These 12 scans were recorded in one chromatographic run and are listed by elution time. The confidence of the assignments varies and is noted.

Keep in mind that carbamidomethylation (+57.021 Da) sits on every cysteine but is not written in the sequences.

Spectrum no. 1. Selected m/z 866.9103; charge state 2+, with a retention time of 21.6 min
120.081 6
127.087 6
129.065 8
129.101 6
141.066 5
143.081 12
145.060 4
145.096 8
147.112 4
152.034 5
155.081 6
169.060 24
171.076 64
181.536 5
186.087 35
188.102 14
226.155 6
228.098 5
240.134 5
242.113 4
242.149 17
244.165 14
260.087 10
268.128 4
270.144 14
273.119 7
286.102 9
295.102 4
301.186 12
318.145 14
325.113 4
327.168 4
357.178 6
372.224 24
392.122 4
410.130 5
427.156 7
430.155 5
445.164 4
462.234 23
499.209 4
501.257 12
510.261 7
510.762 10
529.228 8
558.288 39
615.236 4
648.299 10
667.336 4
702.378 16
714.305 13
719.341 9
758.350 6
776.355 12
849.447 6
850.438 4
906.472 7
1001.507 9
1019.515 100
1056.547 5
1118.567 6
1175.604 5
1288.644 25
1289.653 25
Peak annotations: no ion series assigned
Best candidate: no reliable match

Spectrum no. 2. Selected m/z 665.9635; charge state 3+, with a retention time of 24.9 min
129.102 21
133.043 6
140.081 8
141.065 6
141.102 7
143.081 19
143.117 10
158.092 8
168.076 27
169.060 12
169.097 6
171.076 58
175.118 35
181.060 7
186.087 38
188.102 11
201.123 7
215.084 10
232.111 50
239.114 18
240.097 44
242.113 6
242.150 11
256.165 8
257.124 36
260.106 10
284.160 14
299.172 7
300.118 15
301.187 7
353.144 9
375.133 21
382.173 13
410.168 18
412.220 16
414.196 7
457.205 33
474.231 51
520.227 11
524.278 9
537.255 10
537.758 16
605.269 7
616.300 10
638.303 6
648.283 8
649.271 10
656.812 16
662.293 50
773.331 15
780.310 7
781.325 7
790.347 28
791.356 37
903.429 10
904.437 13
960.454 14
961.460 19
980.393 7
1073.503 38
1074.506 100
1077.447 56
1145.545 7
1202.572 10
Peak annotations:
175.118,y1+ +R
520.227,y4+ +ACN
649.271,y5+ +E
780.310,y6+ +M
980.393,y8+ +AE
1077.447,y9+ +P
260.106,b2+ +CV
375.133,b3+ +D
790.347,b7+
158.092,y1-NH3+
133.043,a1+
232.111,a2+
791.356,b7+ isotope
Best candidate: CVDLQSSKPAEMEACNR selected as M+1 - 99%
Modified residues: only the fixed ones; Chemical formula: C78H131N25O30S3; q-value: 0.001; Taxon: Mus musculus

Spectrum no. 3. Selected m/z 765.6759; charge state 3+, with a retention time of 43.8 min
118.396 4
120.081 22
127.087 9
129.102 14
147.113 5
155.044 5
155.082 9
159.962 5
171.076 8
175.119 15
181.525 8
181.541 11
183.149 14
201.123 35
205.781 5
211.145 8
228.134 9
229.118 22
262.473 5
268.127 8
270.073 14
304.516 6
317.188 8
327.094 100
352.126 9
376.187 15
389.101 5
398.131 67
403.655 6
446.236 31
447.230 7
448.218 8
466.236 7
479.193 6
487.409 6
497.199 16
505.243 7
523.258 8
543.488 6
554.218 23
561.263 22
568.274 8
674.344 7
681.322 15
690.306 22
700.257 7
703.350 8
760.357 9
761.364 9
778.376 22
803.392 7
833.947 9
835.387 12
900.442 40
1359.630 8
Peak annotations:
175.119,y1+ +R
446.236,y4+ +EAA
561.263,y5+ +N(deam)
690.306,y6+ +E
803.392,y7+ +I
900.442,y8+ +P
229.118,b2+ +DI
376.187,b3+ +F
201.123,a2+
120.081,immonium F
Best candidate: DIFAMDDKSENEPIEN(deam)EAAR - 99%
Modified residues: deamidation on N16; Chemical formula: C95H147N25O39S; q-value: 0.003; Taxon: Mus musculus

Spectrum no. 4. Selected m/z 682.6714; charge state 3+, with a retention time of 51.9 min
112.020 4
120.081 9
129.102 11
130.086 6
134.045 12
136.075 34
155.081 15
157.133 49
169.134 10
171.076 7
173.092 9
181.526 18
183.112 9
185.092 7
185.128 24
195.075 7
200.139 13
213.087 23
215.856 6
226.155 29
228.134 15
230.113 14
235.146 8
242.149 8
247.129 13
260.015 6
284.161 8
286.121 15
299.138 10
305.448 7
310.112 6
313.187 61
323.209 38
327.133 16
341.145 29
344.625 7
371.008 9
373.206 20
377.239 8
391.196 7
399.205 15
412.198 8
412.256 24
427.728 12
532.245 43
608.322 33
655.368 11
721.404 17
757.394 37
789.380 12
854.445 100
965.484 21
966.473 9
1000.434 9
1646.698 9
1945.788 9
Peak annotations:
134.045,y1+ +D
247.129,y2+ +I
532.245,y5+ +PGM
757.394,y7+ +PK
854.445,y8+ +P
427.728,y8++
185.128,b2+ +AI
313.187,b3+ +Q
412.256,b4+ +V
965.484,y9-NH3+
157.133,a2+
155.081,PG internal
185.092,PD-CO internal
200.139,QV-CO internal
213.087,PD internal
226.155,PK internal
228.134,QV internal
242.149,IQ internal
286.121,PGM internal
299.138,YY-CO internal
323.209,PPK internal
327.133,YY internal
341.145,PDQ internal
391.196,QVY internal
399.205,PGMI internal
608.322,PPKPGM internal
136.075,immonium Y
Best candidate: AIQVYYNPDQPPKPGMID - 90%
Modified residues: none; Chemical formula: C93H140N22O28S; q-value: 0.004; Taxon: Mus musculus

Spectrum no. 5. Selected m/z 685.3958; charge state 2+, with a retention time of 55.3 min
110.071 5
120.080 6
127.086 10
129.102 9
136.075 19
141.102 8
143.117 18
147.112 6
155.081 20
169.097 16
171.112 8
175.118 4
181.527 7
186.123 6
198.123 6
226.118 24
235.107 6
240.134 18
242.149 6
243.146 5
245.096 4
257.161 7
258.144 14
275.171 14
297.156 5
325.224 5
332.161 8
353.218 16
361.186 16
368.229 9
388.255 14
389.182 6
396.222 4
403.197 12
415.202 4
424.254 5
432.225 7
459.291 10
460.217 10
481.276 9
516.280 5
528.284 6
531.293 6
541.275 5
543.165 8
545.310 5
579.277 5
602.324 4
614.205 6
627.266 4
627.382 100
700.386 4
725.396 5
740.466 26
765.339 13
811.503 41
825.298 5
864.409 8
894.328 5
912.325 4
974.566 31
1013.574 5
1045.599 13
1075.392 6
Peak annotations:
147.112,y1+ +K
275.171,y2+ +Q
388.255,y3+ +L
459.291,y4+ +A
627.382,y6+ +PA
740.466,y7+ +I
811.503,y8+ +A
974.566,y9+ +Y
1045.599,y10+ +A
171.112,b2+ +GI
396.222,b5+ +GPA
129.102,y1-H2O+
257.161,y2-H2O+
258.144,y2-NH3+
541.275,b6-H2O+
725.396,b8-H2O+
143.117,a2+
368.229,a5+
127.086,GP-CO internal
141.102,PA-CO internal
155.081,GP internal
169.097,PA internal
226.118,GPA internal
235.107,AY internal
240.134,PAA internal
242.149,LQ internal
332.161,PAY internal
353.218,AIPA internal
389.182,GPAY internal
403.197,PAYA internal
481.276,PAALQ internal
516.280,PAYAI internal
136.075,immonium Y
Best candidate: GIGPAYAIPAALQK - 99%
Modified residues: none; Chemical formula: C64H104N16O17; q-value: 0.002

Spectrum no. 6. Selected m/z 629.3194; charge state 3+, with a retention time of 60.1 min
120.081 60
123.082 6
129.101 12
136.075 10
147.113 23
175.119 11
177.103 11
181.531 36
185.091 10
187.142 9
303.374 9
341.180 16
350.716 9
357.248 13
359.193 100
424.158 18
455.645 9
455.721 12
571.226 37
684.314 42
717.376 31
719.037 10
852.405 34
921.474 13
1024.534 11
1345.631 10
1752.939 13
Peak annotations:
147.113,y1+ +K
359.193,y3+ +PD
717.376,y7+
921.474,y9+ +GF
424.158,b4+
571.226,b5+ +F
684.314,b6+ +I
852.405,b8+ +PA
129.101,y1-H2O+
341.180,y3-H2O+
120.081,immonium F
Best candidate: NDGHFIPALGFGTTVPDK - 90%
Modified residues: none; Chemical formula: C86H128N22O26; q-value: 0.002; Taxon: Mus musculus

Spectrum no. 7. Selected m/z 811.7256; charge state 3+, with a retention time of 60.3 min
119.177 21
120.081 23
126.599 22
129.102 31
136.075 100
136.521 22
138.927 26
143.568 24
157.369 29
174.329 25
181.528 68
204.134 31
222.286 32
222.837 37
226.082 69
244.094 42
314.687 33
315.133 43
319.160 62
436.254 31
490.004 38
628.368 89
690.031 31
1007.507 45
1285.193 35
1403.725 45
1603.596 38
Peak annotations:
204.134,y2+ +GK
319.160,y3+ +D
628.368,y6+ +PLV
314.687,y6++
1007.507,y9+ +SEY
244.094,b2+ +EN
315.133,b3+ +A
129.102,y1-H2O+
226.082,b2-H2O+
120.081,immonium F
136.075,immonium Y
Best candidate: ENAYDFYKPNLASEYPLVDGK - 90%
Modified residues: none; Chemical formula: C112H161N25O36; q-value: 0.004; Taxon: Mus musculus

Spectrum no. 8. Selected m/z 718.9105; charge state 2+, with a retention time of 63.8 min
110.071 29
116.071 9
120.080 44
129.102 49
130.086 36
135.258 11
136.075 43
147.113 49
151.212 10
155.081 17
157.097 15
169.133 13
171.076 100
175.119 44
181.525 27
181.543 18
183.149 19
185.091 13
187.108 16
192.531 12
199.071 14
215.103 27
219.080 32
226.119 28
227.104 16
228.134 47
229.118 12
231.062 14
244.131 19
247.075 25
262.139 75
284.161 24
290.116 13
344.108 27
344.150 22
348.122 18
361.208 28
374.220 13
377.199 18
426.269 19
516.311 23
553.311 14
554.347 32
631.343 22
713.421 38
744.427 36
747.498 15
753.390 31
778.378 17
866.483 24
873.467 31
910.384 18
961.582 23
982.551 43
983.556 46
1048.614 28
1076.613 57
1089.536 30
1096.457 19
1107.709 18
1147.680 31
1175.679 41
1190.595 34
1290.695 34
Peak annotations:
147.113,y1+ +K
262.139,y2+ +D
361.208,y3+ +V
554.347,y10++
215.103,b2+ +S(fo)V
753.390,b7+
377.199,b7++
866.483,b8+ +L
1076.613,b10+ +PI
1175.679,b11+ +V
1290.695,b12+ +D
129.102,y1-H2O+
130.086,y1-NH3+
244.131,y2-H2O+
187.108,a2+
1048.614,a10+
1147.680,a11+
Best candidate: S(fo)VDGPIRLPIVDK - 70% or (fo)-SVDGPIRLPIVDK - 10%

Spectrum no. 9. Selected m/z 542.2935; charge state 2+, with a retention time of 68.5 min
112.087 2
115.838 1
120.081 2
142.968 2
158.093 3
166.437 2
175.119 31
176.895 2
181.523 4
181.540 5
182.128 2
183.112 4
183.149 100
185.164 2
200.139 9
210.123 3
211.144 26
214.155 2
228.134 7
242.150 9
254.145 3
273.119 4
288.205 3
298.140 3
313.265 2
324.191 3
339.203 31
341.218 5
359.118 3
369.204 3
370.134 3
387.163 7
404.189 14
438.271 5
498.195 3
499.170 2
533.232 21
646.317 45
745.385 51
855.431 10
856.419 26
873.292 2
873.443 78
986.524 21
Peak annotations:
175.119,y1+ +R
404.189,y3+ +ND
533.232,y4+ +E
646.317,y5+ +I
745.385,y6+ +V
873.443,y7+ +Q
986.524,y8+ +I
211.144,b2+ +PI
339.203,b3+ +Q
438.271,b4+ +V
158.093,y1-NH3+
273.119,y2-NH3+
387.163,y3-NH3+
855.431,y7-H2O+
856.419,y7-NH3+
183.149,a2+
200.139,QV-CO internal
214.155,IQ-CO internal
228.134,QV internal
242.150,IQ internal
341.218,IQV internal
359.118,END internal
112.087,immonium R-NH3
Best candidate: PIQVIENDR - 99%
Modified residues: none; Chemical formula: C46H78N14O16; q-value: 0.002; Taxon: Mus musculus

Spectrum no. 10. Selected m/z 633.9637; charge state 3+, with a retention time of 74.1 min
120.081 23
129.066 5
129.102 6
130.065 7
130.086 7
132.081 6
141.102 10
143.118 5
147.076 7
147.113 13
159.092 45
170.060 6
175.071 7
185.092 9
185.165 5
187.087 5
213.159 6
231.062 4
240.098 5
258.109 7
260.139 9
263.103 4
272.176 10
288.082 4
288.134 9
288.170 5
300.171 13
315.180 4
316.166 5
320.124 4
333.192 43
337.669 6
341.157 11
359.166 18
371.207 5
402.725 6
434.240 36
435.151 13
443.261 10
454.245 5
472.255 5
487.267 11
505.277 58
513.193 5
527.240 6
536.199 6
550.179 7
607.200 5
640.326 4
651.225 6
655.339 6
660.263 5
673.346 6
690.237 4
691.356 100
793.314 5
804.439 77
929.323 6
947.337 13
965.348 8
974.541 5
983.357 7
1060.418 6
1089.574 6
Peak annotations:
147.113,y1+ +K
333.192,y2+ +W
434.240,y3+ +T
505.277,y4+ +A
691.356,y5+ +W
804.439,y6+ +I
402.725,y6++
974.541,y8+ +GI
1089.574,y9+ +D
175.071,b2+ +SS
983.357,b10+
129.102,y1-H2O+
130.086,y1-NH3+
315.180,y2-H2O+
316.166,y2-NH3+
487.267,y4-H2O+
673.346,y5-H2O+
337.669,y5-NH3++
258.109,b3-H2O+
965.348,b10-H2O+
147.076,a2+
231.062,DD internal
260.139,TW-CO internal
263.103,FD internal
272.176,IW-CO internal
288.082,DDG internal
288.134,TW internal
300.171,IW internal
320.124,N(deam)GF internal
371.207,IWA internal
435.151,N(deam)GFD internal
472.255,IWAT internal
120.081,immonium F
159.092,immonium W
Best candidate: SSTTN(deam)GFDDGIIWATWK - 90%
Modified residues: deamidation on N5; Chemical formula: C86H122N20O29; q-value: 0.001; Taxon: Mus musculus

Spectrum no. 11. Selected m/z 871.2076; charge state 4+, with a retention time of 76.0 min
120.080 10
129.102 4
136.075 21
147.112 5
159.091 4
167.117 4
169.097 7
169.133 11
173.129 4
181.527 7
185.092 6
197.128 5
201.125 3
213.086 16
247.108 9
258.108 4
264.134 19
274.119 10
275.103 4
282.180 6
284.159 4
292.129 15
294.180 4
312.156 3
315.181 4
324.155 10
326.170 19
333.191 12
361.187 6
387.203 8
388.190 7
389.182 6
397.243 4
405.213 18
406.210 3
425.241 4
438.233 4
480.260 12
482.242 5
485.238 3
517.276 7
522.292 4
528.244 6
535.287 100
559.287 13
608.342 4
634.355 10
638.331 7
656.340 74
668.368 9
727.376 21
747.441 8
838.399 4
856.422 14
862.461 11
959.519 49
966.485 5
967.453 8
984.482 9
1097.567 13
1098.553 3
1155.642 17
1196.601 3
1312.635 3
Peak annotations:
147.112,y1+ +K
333.191,y2+ +W
559.287,y4+ +PE
656.340,y5+ +P
727.376,y6+ +A
856.422,y7+ +E
984.482,y8+ +Q
1097.567,y9+ +L
292.129,b2+ +QY
405.213,b3+ +L
129.102,y1-H2O+
315.181,y2-H2O+
638.331,y5-H2O+
838.399,y7-H2O+
967.453,y8-NH3+
274.119,b2-H2O+
275.103,b2-NH3+
387.203,b3-H2O+
388.190,b3-NH3+
485.238,b4-NH3+
668.368,b6-H2O+
264.134,a2+
169.097,PA internal
169.133,PV-CO internal
185.092,SP internal
197.128,PV internal
213.086,PD internal
258.108,QE internal
282.180,LPA internal
284.159,SPV internal
294.180,PVP internal
312.156,VPD internal
324.155,PPE internal
326.170,PDL internal
389.182,PGSF internal
425.241,VPDL internal
517.276,PGSFK internal
522.292,PVPDL internal
120.080,immonium F
136.075,immonium Y
159.091,immonium W
Best candidate: QYLPALKMSPVPDLVPGSFKSQ(deam)LQEAPPEWK - 60% or QYLPALKMSPVPDLVPGSFKSQLQEAPPEWK selected as M+1 - 30%
Taxon: Mus musculus

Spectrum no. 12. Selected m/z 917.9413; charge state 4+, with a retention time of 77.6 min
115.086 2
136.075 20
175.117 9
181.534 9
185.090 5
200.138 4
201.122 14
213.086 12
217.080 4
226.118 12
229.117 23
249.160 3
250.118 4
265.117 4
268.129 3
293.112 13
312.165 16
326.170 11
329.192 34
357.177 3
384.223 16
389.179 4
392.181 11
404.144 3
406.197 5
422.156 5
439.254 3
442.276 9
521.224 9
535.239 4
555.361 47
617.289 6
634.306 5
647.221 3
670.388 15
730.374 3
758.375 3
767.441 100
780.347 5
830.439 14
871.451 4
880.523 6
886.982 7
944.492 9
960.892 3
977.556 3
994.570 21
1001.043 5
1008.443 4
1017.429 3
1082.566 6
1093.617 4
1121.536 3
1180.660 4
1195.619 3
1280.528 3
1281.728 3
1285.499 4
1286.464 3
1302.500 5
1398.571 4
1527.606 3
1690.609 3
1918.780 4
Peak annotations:
175.117,y1+ +R
329.192,y3+ +PG
442.276,y4+ +L
555.361,y5+ +L
670.388,y6+ +D
767.441,y7+ +P
384.223,y7++
880.523,y8+ +I
994.570,y9+ +N
1180.660,y11+ +SV
944.492,y18++
1001.043,y19++ +L
1082.566,y20++ +Y
229.117,b2+ +VE
392.181,b3+ +Y
521.224,b4+ +E
634.306,b5+ +L
1918.780,b16+
312.165,y3-NH3+
201.122,a2+
185.090,PS internal
213.086,PD internal
217.080,SE internal
226.118,PQ internal
265.117,EY-CO internal
293.112,EY internal
326.170,IPD internal
357.177,PSTA internal
389.179,PQY internal
404.144,EYE-H2O internal
406.197,YEL internal
422.156,EYE internal
439.254,IPDL internal
535.239,EYEL internal
136.075,immonium Y
Best candidate: VEYELSEEGDEPQYLDLPSTATSVNIPDLLPGR and a sodium ion in place of a proton (+21.982 Da), position not fixed by the fragments - 90%
Taxon: Mus musculus

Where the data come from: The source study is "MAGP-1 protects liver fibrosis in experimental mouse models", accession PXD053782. The sample was prepared from Mus musculus. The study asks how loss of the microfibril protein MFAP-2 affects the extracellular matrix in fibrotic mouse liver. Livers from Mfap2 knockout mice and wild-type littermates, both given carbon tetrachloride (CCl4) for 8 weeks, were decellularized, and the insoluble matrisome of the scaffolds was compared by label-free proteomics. Sample details: material: liver extracellular matrix scaffold; genotype: wild type (Mfap2+/+ littermate); treatment: carbon tetrachloride (CCl4) injection; time: 8 weeks of CCl4; extract: decellularized insoluble matrix, in-solution digest. Digestion: trypsin. Spectra from LTQ Orbitrap Elite, fragmentation method HCD.